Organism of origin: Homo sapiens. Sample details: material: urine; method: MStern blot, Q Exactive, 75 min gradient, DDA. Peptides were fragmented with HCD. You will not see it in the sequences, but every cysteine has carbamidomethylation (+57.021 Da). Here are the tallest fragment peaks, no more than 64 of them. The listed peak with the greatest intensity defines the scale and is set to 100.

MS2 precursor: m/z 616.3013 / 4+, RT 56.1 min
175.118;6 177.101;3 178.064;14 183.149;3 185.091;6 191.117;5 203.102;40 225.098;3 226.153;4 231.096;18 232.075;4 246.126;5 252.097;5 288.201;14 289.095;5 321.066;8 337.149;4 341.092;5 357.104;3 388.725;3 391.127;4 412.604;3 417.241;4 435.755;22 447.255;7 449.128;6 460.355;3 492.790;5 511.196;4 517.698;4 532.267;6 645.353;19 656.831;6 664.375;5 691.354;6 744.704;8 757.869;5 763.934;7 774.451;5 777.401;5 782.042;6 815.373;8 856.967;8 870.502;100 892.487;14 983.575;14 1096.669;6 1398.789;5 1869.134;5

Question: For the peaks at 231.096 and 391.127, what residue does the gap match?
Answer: Delta = 160.031; match: cysteine (C) with carbamidomethylation (residue mass 160.031).

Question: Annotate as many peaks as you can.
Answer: y1 (175.118), y2 (288.201), y3 (417.241), y4 (532.267), y5 (645.353), y7 (870.502), y7++ (435.755), y8 (983.575), y9 (1096.669), y11++ (664.375), y12 (1398.789), y13++ (763.934), y15++ (856.967), y16++ (892.487), y18+++ (691.354), y19+++ (744.704), b2 (231.096), b3 (391.127), a2 (203.102), int. PK (226.153), int. AC (232.075), int. CQ (289.095), int. CC (321.066), int. CCQ (449.128)

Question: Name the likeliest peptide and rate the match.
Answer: TECCQAADKAACLLPKLDELR
Assignment confidence: 99%

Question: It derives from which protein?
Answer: Albumin (ALB, P02768), residues 190 to 210.

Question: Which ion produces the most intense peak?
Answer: The peak at m/z 870.502 comes from y7, that is, the last 7 residues (PKLDELR), charge 1+.

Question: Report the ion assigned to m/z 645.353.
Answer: m/z 645.353 corresponds to y5, i.e. the last 5 residues (LDELR), charge 1+.